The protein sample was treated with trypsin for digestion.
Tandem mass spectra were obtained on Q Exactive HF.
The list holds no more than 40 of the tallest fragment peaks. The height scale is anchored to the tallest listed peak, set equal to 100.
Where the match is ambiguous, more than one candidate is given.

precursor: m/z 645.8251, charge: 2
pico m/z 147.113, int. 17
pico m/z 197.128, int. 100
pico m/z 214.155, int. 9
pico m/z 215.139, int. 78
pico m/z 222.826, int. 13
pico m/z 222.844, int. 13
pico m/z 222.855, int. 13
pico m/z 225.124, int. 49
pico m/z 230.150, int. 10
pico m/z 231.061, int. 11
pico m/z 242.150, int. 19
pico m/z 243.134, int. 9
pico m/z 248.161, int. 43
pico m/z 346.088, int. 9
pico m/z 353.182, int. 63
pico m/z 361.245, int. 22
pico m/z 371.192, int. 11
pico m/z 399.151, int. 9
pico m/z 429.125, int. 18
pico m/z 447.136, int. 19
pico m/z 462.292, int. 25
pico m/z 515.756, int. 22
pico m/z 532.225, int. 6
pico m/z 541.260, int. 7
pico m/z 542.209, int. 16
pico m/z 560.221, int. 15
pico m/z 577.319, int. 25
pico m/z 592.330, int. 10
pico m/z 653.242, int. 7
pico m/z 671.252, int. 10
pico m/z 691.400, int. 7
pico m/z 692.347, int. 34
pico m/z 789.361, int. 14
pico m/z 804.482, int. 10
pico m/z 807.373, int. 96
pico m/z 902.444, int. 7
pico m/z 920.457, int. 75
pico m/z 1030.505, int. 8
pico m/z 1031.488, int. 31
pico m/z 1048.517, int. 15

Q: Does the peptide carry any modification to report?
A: No, none.

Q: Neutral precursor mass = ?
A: 1289.636 Da; that is (m/z − 1.00728) times 2.

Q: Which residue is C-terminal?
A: Lysine, written K.

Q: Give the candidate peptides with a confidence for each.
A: ELQIDDDTLTK
ID confidence: 0.99
Lower-ranked matches: none

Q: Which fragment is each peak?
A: 807.373: y7, 215.139: a2, 920.457: y8, 353.182: b3-H2O, 225.124: b2-H2O, 248.161: y2, 692.347: y6, 1031.488: y9-NH3, 577.319: y5, 462.292: y4, 515.756: y9-H2O 2+, 361.245: y3, 447.136: int. DDDT, 242.150: int. LQ, 147.113: y1, 1048.517: y9, 789.361: y7-H2O, 231.061: int. DD, 371.192: b3, 230.150: y2-H2O, 243.134: b2, 214.155: int. LQ-CO, 346.088: int. DDD, 1030.505: y9-H2O, 902.444: y8-H2O

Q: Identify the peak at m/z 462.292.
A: The ion at m/z 462.292 is y4, corresponding to the last 4 residues (TLTK), charge 1+.

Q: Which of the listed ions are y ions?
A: y1, y2, y3, y4, y5, y6, y7, y8 and y9.